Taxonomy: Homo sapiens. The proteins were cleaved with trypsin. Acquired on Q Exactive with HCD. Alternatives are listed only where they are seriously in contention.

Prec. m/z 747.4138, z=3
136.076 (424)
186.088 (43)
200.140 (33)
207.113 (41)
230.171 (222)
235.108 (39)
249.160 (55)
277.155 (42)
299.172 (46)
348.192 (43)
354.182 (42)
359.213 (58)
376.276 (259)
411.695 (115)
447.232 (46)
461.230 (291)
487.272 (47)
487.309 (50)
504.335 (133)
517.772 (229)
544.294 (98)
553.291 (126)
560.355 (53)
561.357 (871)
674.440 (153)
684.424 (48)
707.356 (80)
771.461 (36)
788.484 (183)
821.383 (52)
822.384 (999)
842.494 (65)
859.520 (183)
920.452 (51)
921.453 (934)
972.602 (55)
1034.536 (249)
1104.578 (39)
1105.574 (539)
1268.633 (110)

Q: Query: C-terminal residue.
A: Lysine, i.e. K.

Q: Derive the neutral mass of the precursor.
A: Applying (m/z − 1.00728) × 3 yields 2239.220 Da.

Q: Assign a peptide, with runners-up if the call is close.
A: [+229.1629]-EQGYDVIAYLANIGQK[+229.1629]
How sure: 0.99

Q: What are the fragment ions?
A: 136.076 immonium Y | 186.088 QG internal | 207.113 AY-CO internal | 230.171 cleaved tag | 235.108 AY internal | 249.160 YL-CO internal | 277.155 YL internal | 299.172 LAN internal | 348.192 IAY internal | 359.213 b1 | 376.276 y1 | 487.272 b2 | 487.309 y2-NH3 | 504.335 y2 | 544.294 b3 | 561.357 y3 | 674.440 y4 | 707.356 b4 | 771.461 y5-NH3 | 788.484 y5 | 822.384 b5 | 842.494 y6-NH3 | 859.520 y6 | 921.453 b6 | 972.602 y7 | 1034.536 b7 | 1105.574 b8 | 1268.633 b9

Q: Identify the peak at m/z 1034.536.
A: m/z 1034.536 represents b7, namely the first 7 residues (EQGYDVI), charge 1+.